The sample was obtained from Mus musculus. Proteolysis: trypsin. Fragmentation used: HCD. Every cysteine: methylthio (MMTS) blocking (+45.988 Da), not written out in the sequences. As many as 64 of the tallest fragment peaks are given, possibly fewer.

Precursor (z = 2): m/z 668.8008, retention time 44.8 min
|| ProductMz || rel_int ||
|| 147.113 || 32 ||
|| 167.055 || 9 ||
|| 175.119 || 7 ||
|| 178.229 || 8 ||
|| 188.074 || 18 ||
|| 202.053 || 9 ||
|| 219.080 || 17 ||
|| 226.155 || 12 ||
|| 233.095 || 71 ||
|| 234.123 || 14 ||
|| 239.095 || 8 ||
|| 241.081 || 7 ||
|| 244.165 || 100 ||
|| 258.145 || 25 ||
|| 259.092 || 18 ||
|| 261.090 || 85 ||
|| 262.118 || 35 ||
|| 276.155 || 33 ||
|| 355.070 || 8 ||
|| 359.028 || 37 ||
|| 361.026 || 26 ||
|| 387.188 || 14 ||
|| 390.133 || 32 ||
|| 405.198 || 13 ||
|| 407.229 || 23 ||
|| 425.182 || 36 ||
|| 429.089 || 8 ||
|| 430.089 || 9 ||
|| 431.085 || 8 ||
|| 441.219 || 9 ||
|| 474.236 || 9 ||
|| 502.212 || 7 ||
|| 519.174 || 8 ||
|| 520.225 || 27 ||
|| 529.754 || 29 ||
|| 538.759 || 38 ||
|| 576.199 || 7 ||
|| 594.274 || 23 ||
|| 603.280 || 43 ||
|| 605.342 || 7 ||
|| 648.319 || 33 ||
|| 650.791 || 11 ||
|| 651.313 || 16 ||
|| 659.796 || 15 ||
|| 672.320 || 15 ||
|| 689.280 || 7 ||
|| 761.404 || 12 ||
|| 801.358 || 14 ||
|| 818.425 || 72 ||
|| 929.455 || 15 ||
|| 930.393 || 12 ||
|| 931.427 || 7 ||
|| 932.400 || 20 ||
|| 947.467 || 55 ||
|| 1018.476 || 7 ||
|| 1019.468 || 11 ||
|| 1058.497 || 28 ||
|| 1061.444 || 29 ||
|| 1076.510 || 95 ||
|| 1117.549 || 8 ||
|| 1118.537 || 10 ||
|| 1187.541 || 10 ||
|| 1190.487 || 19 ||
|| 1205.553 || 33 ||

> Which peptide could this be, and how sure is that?
MEEEGLKDEEK (99%)

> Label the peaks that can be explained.
- y1, 147.113
- y2, 276.155
- y3, 405.198
- y4, 520.225
- y5, 648.319
- y6, 761.404
- y7, 818.425
- y8, 947.467
- y8(2+), 474.236
- y9, 1076.510
- y9(2+), 538.759
- y10, 1205.553
- y10(2+), 603.280
- b2, 261.090
- b3, 390.133
- b4, 519.174
- b5, 576.199
- b6, 689.280
- b8, 932.400
- b9, 1061.444
- b10, 1190.487
- y2-H2O, 258.145
- y3-H2O, 387.188
- y4-H2O, 502.212
- y8-H2O, 929.455
- y9-H2O, 1058.497
- y9-H2O(2+), 529.754
- y10-H2O, 1187.541
- y10-H2O(2+), 594.274
- a2, 233.095
- precursor-H2O(2+), 659.796
- int. EE-H2O, 241.081
- int. EE, 259.092

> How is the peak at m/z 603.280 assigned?
The ion y10(2+) gives the peak at m/z 603.280; it corresponds to the last 10 residues (EEEGLKDEEK), charge 2+.

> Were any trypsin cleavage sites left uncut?
1 skipped, after K7.

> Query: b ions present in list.
b2, b3, b4, b5, b6, b8, b9 and b10.

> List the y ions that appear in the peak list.
y1, y2, y3, y4, y5, y6, y7, y8, y9 and y10.